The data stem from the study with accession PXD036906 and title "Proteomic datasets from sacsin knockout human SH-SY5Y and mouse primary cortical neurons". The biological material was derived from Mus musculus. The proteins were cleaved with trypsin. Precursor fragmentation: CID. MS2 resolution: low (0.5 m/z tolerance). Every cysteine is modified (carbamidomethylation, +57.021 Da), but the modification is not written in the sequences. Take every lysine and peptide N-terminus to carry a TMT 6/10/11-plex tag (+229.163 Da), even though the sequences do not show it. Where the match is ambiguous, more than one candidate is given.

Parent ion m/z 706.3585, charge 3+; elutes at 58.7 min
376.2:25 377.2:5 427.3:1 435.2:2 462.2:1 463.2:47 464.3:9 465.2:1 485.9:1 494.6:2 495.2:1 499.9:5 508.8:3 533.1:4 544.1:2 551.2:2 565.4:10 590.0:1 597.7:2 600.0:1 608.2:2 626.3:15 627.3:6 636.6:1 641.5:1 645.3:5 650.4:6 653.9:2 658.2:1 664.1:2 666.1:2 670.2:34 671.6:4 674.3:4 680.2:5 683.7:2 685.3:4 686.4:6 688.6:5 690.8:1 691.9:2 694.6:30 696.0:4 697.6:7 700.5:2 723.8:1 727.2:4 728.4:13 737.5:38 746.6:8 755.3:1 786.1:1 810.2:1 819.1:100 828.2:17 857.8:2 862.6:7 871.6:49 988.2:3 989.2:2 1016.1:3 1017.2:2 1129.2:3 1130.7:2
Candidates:
* ENAGGQTEICTTYSK | 0.99
Formula: C83[13C]8H147N21[15N]2O32S
Calculated mass: 2116.0512 Da
Matched intensity: 65%
From protein: Phagosome assembly factor 1 (Phaf1, Q922R1)
Protein positions: 336-350
Order not shown by the fragments: E1-E8
Assignments:
- y1, 376.2
- y2, 463.2
- y3, 626.3
- y4, 727.2
- b8^2, 508.8
- b9^2, 565.4
- b10^2, 645.3
- b11^2, 696.0
- b12^2, 746.6
- b14^2, 871.6
- b12-18^2, 737.5
- b13-18^2, 819.1
- y5 or b13^2, 828.2
- prec-18^3, 700.5
- y1 isotope, 377.2
- y2 isotope, 464.3
- y3 isotope, 627.3